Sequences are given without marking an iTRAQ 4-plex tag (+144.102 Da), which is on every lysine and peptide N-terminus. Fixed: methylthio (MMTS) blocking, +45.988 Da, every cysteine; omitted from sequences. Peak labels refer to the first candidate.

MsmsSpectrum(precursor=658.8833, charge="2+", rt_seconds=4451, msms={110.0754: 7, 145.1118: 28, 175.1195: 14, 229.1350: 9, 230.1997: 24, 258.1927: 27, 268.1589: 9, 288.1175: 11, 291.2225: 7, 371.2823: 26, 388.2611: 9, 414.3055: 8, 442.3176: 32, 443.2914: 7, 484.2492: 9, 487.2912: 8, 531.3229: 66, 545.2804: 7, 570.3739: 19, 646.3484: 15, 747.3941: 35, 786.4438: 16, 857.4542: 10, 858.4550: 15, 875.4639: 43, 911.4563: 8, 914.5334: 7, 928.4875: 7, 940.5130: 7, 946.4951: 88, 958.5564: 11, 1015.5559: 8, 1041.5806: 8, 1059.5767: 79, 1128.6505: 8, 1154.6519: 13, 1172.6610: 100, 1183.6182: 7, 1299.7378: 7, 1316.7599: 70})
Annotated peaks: y1 +R at 175.1195, y5 at 531.3229, y6 +D at 646.3484, y7 +T at 747.3941, y8 +Q at 875.4639, y9 +A at 946.4951, y10 +L at 1059.5767, b1 +L at 258.1927, b2 +L at 371.2823, b3 +A at 442.3176, b4 +Q at 570.3739, b6 +TD at 786.4438, y8-H2O at 857.4542, y9-H2O at 928.4875, y10-H2O at 1041.5806, b8-H2O at 940.5130, a1 at 230.1997, prec at 1316.7599, internal TDA at 288.1175
Proposed peptide: LLAQTDATLAR - confident
Calculated monoisotopic mass: 1315.7581 Da
Precursor error: -4.6 ppm
Backbone bonds with an ion: 7 of 10
Protein's organism: Acidithiobacillus ferrooxidans
Stretches of unproven order: A7-A10

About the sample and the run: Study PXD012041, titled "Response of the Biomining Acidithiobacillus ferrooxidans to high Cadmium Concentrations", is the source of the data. Organism(s): Acidithiobacillus ferrooxidans ATCC 53993. Sample conditions: strain: ATCC 53993; material: cells; itraq mix: control (114), adapted to 100 mM CdSO4 (115), 60 min shock in 75 mM CdSO4 (116). Digestion of the proteins employed trypsin. Recorded on TripleTOF 5600.